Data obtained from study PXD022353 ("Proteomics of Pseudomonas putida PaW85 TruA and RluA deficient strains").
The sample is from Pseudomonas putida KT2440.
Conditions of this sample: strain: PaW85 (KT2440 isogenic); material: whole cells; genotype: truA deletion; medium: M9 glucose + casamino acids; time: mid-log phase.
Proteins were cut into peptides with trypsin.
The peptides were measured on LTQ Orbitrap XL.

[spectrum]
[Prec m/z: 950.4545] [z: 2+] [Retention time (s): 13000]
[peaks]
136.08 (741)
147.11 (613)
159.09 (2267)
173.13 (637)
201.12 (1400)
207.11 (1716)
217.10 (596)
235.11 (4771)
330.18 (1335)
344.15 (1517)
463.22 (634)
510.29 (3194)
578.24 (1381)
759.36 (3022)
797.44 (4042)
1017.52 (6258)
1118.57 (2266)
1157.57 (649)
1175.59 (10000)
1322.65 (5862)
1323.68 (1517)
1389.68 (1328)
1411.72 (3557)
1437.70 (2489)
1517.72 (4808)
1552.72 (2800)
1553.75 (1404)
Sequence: FSLDDFGTGYSSLSYLK - 99%
Calculated monoisotopic mass: 1898.8938 Da
Matched intensity: 75%
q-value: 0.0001
Protein: Sensory box protein (PP_2258, Q88KN2)
Organism: Pseudomonas putida
Neutral mass: 1898.894 Da
Peak labels:
m/z 147.11: y1
m/z 510.29: y4
m/z 797.44: y7
m/z 1017.52: y9
m/z 1118.57: y10
m/z 1175.59: y11
m/z 1322.65: y12
m/z 1437.70: y13
m/z 1552.72: y14
m/z 235.11: b2
m/z 463.22: b4
m/z 578.24: b5
m/z 1157.57: y11-18
m/z 217.10: b2-18
m/z 330.18: b3-18
m/z 207.11: a2
m/z 173.13: int SL-28
m/z 201.12: int SL
m/z 344.15: int LDD
m/z 136.08: Y immonium